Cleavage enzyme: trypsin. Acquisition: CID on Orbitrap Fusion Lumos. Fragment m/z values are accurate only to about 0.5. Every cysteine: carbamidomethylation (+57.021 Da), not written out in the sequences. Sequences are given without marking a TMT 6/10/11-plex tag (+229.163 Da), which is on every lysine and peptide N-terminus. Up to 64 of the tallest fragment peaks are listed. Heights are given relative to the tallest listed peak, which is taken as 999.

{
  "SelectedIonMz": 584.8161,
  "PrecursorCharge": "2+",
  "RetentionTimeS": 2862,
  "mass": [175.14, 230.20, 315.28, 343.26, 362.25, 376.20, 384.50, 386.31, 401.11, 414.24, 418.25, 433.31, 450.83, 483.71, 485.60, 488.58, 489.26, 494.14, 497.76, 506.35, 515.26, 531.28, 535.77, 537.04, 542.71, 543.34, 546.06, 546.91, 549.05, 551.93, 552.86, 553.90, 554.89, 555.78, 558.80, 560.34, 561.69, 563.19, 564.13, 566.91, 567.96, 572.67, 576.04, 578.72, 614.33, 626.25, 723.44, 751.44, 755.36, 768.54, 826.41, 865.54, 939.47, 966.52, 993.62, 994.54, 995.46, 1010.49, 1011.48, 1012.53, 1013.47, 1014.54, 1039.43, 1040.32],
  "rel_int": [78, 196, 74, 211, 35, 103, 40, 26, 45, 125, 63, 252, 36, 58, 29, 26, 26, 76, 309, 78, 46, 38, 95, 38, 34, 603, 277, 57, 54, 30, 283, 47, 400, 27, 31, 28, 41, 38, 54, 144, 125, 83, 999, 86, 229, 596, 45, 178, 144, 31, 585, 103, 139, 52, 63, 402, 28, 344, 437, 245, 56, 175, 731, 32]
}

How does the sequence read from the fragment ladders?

Precursor m/z = 584.8161, charge = 2+, neutral mass = 1167.618 Da.

y ions, from the C-terminus, starting at water plus a proton (19.018):
y1 175.14: +156.12 = R
y3 418.25: +243.11 = tentatively D + Q, or E + N, or G + W, or R + S, order unknown
y5 626.25: +208.00 = tentatively A + H, order unknown
y6 755.36: +129.11 = E
y7 826.41: +71.05 = A
The whole peptide (MH+) lies 342.21 above the last y ion, matching L/I with the terminal +229.16

b ladder, starting at 1.007 for a proton, read from the N-terminus:
b1 343.26: +342.25 = L/I with the terminal +229.16
b2 414.24: +70.98 = A
b3 543.34: +129.10 = E
b4 614.33: +70.99 = A
b5 751.44: +137.11 = H
b6 865.54: +114.10 = N
b7 994.54: +129.00 = E
Taking water and the last b ion from MH+ leaves 156.07 = R

With a calculated mass of 1167.620 Da, LAEAHNER is the matched peptide. The masses do not tell L from I, so that choice is not read from the ladders.

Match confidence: firm, 99%
Peak labels: y1 at 175.14; y3 at 418.25; y5 at 626.25; y6 at 755.36; y7 at 826.41; b1 at 343.26; b2 at 414.24; b3 at 543.34; b4 at 614.33; b5 at 751.44; b5(2+) at 376.20; b6 at 865.54; b6(2+) at 433.31; b7 at 994.54; b7(2+) at 497.76; y3-17 at 401.11; a1 at 315.28; a2 at 386.31; a3 at 515.26; a5 at 723.44; a7 at 966.52; parent-18(2+) at 576.04; b7+i at 995.46